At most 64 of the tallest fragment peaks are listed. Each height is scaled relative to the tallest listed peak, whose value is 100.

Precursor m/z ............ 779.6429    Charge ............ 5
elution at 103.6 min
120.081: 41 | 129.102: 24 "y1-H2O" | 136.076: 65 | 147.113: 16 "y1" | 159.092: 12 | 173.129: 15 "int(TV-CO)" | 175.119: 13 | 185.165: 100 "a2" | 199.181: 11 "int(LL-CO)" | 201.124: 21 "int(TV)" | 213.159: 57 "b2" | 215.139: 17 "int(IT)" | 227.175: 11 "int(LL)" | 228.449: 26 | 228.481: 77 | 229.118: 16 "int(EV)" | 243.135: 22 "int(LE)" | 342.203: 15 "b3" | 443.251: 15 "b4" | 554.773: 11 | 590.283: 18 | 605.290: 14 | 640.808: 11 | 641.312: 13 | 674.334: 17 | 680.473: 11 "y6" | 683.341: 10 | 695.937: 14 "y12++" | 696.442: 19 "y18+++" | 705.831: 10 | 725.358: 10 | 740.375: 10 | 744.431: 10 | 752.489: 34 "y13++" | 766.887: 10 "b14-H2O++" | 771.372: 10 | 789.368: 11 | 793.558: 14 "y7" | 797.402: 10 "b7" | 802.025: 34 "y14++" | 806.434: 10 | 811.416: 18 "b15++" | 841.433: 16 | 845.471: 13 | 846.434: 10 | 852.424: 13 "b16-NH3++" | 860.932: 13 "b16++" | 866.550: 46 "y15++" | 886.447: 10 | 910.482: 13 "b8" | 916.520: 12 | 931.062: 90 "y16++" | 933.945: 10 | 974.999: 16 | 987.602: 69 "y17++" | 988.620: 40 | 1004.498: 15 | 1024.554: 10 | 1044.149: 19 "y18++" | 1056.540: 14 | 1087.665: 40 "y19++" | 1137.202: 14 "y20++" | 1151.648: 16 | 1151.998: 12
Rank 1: VLETPQEIHTVSSEAVSLLEEVITPRKDLPPLLLK 0.99
Modified residues: none
Theoretical neutral mass: 3893.1765 Da
Mass error: +0.4 ppm
Matched intensity: 58%
Backbone bonds with an ion: 17 of 34
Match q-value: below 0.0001
Source protein: RNA cytidine acetyltransferase (NAT10, Q9H0A0)
Residues: 663-697
Taxon: Homo sapiens

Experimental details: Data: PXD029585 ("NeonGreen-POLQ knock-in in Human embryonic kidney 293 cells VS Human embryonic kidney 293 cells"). The sample was prepared from Homo sapiens. Experimental condition: strain: HEK-293T; material: nuclear extract; extract: mNeonGreen-Trap immunoprecipitation. enzyme=trypsin. Spectra were acquired by HCD fragmentation; the instrument was Orbitrap Exploris 480.